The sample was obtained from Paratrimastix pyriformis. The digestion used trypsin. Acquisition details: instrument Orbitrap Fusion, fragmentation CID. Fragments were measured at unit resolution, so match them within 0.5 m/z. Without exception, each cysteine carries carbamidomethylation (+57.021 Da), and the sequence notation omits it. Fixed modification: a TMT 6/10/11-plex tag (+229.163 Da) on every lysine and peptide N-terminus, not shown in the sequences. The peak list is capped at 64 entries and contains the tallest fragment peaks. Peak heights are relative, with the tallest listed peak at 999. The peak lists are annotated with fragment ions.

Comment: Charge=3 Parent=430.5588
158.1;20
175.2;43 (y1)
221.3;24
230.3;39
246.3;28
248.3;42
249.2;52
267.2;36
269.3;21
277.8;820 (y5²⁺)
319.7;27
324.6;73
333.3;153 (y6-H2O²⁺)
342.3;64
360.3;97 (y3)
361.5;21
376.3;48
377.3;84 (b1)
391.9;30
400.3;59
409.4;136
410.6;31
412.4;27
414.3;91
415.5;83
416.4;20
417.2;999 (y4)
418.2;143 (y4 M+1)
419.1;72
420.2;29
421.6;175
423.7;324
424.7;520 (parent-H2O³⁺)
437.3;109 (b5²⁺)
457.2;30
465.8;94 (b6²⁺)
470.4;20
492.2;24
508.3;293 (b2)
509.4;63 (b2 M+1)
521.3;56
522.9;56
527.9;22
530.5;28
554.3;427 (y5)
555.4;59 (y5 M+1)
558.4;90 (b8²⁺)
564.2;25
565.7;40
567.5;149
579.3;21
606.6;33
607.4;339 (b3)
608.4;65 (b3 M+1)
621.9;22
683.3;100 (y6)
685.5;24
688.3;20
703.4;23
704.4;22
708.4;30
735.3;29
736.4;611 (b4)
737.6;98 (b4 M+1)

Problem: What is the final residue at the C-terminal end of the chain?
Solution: The residue is arginine (R).

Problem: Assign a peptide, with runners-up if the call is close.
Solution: FMVEHGNAR (confidence 99%)